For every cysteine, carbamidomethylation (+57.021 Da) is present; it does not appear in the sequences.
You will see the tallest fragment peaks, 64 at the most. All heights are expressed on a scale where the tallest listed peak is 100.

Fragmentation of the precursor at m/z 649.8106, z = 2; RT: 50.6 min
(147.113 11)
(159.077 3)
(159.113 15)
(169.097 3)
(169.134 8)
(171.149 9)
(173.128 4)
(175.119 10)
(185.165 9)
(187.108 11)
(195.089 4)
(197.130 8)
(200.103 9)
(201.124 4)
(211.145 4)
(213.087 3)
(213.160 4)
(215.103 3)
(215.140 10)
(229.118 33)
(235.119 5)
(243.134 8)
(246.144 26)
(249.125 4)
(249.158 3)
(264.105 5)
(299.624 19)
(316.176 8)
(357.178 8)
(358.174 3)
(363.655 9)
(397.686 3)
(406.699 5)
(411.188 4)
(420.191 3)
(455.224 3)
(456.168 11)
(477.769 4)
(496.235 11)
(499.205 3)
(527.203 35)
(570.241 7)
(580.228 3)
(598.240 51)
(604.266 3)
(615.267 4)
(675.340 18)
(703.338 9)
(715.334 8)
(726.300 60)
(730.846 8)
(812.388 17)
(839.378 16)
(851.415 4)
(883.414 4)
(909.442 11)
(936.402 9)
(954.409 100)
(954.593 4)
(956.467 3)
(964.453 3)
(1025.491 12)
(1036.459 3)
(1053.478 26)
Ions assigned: 246.144 (y2), 195.089 (b2), 456.168 (b4), 527.203 (b5), 598.240 (b6), 299.624 (b6 2+), 726.300 (b7), 363.655 (b7 2+), 839.378 (b8), 420.191 (b8 2+), 954.409 (b9), 1053.478 (b10), 229.118 (y2-NH3), 580.228 (b6-H2O), 411.188 (b8-H2O 2+), 936.402 (b9-H2O), 1036.459 (b10-NH3), 499.205 (a5), 159.077 (internal GT), 185.165 (internal VL-CO), 187.108 (internal DV-CO), 200.103 (internal AQ), 213.160 (internal VL), 215.103 (internal DV), 357.178 (internal QLD)
Proposed sequence: HGTCAAQLDVLN
Certainty: 99%
Mods: only the fixed ones
Monoisotopic mass: 1297.6085 Da
Backbone bonds with an ion: 8 of 11
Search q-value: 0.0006
Protein: Ribonuclease T2 (RNASET2, F6XNT7)
Peptide ends: one end was not made by the enzyme
Residues the ladder does not order: H1-G2, T3-C4, L11-N12

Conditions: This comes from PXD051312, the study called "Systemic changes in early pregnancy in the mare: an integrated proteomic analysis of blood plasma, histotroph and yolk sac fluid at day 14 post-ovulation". The sample material stems from Equus caballus. The digestion used trypsin. The fragments were produced by HCD.